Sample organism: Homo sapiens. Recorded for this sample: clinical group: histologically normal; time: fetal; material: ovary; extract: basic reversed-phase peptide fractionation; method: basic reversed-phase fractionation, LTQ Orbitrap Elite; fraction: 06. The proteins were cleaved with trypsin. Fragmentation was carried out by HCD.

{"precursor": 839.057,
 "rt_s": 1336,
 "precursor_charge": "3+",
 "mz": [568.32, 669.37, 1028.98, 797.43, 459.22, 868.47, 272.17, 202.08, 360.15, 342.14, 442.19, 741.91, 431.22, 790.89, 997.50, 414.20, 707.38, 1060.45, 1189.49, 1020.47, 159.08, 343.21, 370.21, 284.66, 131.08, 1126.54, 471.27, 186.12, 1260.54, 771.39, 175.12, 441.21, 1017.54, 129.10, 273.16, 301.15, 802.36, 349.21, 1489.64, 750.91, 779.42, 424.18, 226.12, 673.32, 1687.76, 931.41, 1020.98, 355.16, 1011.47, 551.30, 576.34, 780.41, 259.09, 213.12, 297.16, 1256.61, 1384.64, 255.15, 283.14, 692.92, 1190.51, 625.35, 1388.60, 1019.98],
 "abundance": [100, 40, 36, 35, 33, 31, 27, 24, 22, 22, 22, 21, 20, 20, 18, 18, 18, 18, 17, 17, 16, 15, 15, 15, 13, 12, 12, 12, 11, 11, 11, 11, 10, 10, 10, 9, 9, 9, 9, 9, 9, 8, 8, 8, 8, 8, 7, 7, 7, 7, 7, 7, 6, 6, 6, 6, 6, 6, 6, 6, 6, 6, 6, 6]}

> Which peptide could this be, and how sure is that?
#1 SASNVPSGKSTDEEEEAQTPQAPR, probability 99%

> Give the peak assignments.
m/z 175.12: y1
m/z 272.17: y2
m/z 343.21: y3
m/z 471.27: y4
m/z 568.32: y5
m/z 284.66: y5^2
m/z 669.37: y6
m/z 797.43: y7
m/z 868.47: y8
m/z 997.50: y9
m/z 1126.54: y10
m/z 1384.64: y12
m/z 1687.76: y15
m/z 1028.98: y19^2
m/z 159.08: b2
m/z 360.15: b4
m/z 459.22: b5
m/z 255.15: y2-NH3
m/z 551.30: y5-NH3
m/z 779.42: y7-H2O
m/z 1019.98: y19-H2O^2
m/z 1020.47: y19-NH3^2
m/z 342.14: b4-H2O
m/z 441.21: b5-H2O
m/z 442.19: b5-NH3
m/z 131.08: a2
m/z 431.22: a5
m/z 186.12: int. GK
m/z 202.08: int. SN
m/z 226.12: int. PQ
m/z 259.09: int. EE
m/z 273.16: int. SGK
m/z 283.14: int. SNV-H2O
m/z 297.16: int. PQA
m/z 301.15: int. SNV
m/z 370.21: int. PSGK

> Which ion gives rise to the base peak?
m/z: 568.32 | Ion: y5 | Description: the last 5 residues (PQAPR), charge 1+